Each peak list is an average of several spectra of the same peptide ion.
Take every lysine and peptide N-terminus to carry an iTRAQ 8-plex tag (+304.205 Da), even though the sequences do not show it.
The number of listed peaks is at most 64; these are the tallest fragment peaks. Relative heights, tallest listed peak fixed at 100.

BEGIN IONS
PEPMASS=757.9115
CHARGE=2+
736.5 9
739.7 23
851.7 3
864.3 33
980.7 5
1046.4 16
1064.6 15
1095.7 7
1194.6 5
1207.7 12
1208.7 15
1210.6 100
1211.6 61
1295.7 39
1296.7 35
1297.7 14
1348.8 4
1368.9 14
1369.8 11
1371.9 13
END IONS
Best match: GDEEELSK [0.90]
Modified residues: only the fixed ones | Molecular formula: C50[13C]14H107N15[15N]2O24 | Intensity explained: 15% | Backbone bonds with an ion: 2 of 7 | Source protein: Oxygen-evolving enhancer protein 1-2, chloroplastic (PSBO2, Q9S841) | Protein positions: 264-271 | Order taken from the database: G1-E5, L6-S7
Peak identities:
864.3 b5
1046.4 b7-H2O
1064.6 b7

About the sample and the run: This sample is of Arabidopsis thaliana origin. Fragmentation | CID. Expect fragment mass errors of up to 0.5 m/z.